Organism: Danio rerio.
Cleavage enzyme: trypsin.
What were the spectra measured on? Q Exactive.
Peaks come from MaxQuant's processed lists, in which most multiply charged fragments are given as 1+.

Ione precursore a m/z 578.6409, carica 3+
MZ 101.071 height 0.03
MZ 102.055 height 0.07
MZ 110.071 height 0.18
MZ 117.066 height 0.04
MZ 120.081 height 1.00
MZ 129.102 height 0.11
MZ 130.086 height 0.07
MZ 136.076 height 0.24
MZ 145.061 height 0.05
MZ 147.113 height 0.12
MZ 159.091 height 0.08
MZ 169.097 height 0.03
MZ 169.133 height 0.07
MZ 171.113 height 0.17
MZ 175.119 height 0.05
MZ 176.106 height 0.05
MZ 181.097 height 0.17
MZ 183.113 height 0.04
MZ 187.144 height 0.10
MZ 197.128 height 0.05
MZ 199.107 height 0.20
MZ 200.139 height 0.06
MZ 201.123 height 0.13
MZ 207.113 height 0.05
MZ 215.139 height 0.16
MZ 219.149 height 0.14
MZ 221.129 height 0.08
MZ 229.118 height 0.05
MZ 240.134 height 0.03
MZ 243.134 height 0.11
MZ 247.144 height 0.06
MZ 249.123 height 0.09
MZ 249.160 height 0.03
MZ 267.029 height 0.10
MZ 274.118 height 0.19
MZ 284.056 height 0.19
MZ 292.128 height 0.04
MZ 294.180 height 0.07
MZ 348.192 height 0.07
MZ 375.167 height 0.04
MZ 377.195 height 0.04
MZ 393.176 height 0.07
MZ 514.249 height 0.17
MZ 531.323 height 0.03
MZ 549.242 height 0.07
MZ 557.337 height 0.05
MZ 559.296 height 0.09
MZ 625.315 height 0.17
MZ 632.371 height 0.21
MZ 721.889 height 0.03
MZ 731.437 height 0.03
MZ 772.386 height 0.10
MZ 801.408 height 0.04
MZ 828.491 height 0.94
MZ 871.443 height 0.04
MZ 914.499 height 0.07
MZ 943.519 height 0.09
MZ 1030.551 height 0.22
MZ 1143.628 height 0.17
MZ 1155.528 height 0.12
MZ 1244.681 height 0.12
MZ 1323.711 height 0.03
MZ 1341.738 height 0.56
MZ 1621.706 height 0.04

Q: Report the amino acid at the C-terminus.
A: Lysine (K)

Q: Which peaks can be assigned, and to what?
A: imm. E 102.055, a2 117.066, imm. F 120.081, y1-H2O 129.102, y1-NH3 130.086, b2 145.061, y1 147.113, int. PV-CO 169.133, int. TP-CO 171.113, int. TP-H2O 181.097, int. IS-H2O 183.113, int. TI-CO 187.144, int. PV 197.128, int. TP 199.107, int. IS 201.123, int. TI 215.139, int. FT-CO 221.129, int. FT 249.123, b3-H2O 274.118, b3 292.128, b4-H2O 375.167, b4 393.176, int. PTISD 514.249, y4 531.323, y5 632.371, y13²⁺ 721.889, y6 731.437, y7 828.491, y8 943.519, y9 1030.551, y10 1143.628, y11 1244.681, y12-H2O 1323.711, y12 1341.738

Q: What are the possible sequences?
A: GSFTPTISDPVTERVK
Conf.: 99%

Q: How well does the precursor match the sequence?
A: Calculation gives m/z 578.6405, hence an error of +0.8 ppm.

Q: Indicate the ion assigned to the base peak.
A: m/z 120.081 is labelled imm. F, which refers to the immonium ion of phenylalanine.